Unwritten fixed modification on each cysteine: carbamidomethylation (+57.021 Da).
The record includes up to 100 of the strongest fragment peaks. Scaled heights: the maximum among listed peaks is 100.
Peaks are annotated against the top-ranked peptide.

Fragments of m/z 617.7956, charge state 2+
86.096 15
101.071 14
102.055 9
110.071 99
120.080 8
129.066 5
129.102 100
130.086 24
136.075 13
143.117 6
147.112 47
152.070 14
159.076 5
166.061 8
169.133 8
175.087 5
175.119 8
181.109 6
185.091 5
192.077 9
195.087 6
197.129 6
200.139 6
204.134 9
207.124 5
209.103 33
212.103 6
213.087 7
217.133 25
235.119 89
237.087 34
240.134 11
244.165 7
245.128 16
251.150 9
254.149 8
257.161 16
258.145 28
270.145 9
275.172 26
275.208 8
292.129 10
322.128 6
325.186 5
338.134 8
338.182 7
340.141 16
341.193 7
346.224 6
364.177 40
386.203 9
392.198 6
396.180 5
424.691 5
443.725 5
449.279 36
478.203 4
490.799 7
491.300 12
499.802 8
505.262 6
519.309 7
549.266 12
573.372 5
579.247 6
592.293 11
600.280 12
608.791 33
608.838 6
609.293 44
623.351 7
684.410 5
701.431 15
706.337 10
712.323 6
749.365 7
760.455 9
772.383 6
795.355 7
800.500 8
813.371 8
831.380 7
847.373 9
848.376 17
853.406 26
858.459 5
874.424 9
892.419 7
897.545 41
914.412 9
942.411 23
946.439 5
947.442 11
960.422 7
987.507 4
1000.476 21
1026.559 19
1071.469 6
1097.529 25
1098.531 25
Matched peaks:
m/z 147.112: y1
m/z 275.172: y2
m/z 505.262: y4
m/z 592.293: y5
m/z 706.337: y6
m/z 853.406: y7
m/z 1000.476: y8
m/z 1097.529: y9
m/z 549.266: y9²⁺
m/z 235.119: b2
m/z 831.380: b7
m/z 960.422: b8
m/z 129.102: y1-H2O
m/z 130.086: y1-NH3
m/z 257.161: y2-H2O
m/z 258.145: y2-NH3
m/z 386.203: y3-H2O
m/z 364.177: b3-H2O
m/z 712.323: b6-H2O
m/z 813.371: b7-H2O
m/z 942.411: b8-H2O
m/z 207.124: a2
m/z 608.791: precursor-H2O²⁺
m/z 217.133: PF-CO internal
m/z 245.128: PF internal
m/z 392.198: PFF internal
m/z 101.071: imm Q
m/z 102.055: imm E
m/z 110.071: imm H
m/z 120.080: imm F
m/z 609.293: precursor-H2O²⁺ M+1
m/z 1098.531: y9 M+1
Leading candidate: HPFFNSTEQK (confident)
Formula: C56H79N15O17
Calculated mass: 1233.5778 Da
Error: -1.0 ppm
Matched intensity: 56%
Precursor neutral mass: 1233.577 Da
Residues whose order the peaks leave open: none

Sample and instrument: The sample was obtained from Prevotella intermedia ATCC 25611 = DSM 20706. Sample conditions: strain: ATCC 25611; medium: brain-heart infusion and tryptic soy broth with hemin, vitamin K and cysteine; time: 24 h growth. enzyme=trypsin. The instrument used was Orbitrap Fusion Lumos.